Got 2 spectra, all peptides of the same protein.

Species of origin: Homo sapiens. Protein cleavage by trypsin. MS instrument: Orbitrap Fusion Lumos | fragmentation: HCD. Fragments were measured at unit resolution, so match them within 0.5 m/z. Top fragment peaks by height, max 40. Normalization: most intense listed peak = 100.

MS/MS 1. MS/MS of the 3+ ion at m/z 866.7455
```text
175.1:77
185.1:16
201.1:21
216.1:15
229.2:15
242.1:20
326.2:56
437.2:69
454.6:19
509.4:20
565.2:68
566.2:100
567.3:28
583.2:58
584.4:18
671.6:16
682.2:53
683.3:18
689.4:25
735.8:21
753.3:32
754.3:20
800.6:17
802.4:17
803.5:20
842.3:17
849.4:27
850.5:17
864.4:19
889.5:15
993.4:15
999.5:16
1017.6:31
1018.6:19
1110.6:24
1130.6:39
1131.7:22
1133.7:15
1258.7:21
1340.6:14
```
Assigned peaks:
175.1: y1
326.2: y2
583.2: y4
682.2: y5
753.3: y6
1110.6: y9
1340.6: y11
689.4: b6
802.4: b7
889.5: b8
1017.6: b9
509.4: b9^2
1130.6: b10
1258.7: b11
437.2: y3-H2O
864.4: y7-H2O
993.4: y8-H2O
671.6: b12-H2O^2
735.8: b13-H2O^2
229.2: a2
566.2: y4-NH3 or b10^2
999.5: b9-H2O or b18-H2O^2
584.4: y4 iso1
683.3: y5 iso1
754.3: y6 iso1
1018.6: b9 iso1
1131.7: b10 iso1
Match: KKMDADLSQLQTEVEEAVQEC(triox)R
Chance of being right: 0.90
Could also be: -

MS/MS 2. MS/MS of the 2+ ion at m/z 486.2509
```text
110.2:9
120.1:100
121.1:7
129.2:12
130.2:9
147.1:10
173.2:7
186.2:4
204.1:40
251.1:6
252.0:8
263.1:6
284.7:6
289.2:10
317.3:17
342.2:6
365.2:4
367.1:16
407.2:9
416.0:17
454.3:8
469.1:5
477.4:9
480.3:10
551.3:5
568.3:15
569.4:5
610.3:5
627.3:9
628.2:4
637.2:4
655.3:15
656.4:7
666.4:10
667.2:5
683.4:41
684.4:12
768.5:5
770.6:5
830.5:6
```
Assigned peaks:
147.1: y1
204.1: y2
317.3: y3
454.3: y4
568.3: y5
284.7: y5^2
683.4: y6
342.2: y6^2
830.5: y7
416.0: y7^2
289.2: b2
655.3: b5
768.5: b6
129.2: y1-H2O
186.2: y2-H2O
551.3: y5-NH3
666.4: y6-NH3
637.2: b5-H2O
627.3: a5
477.4: prec-H2O^2
110.2: immonium H
120.1: immonium F
569.4: y5 iso1
656.4: b5 iso1
684.4: y6 iso1
Match: (fo)-LFDNHLGK
Chance of being right: 0.85
Could also be: -

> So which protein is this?
Myosin-7 (MYH7, P12883).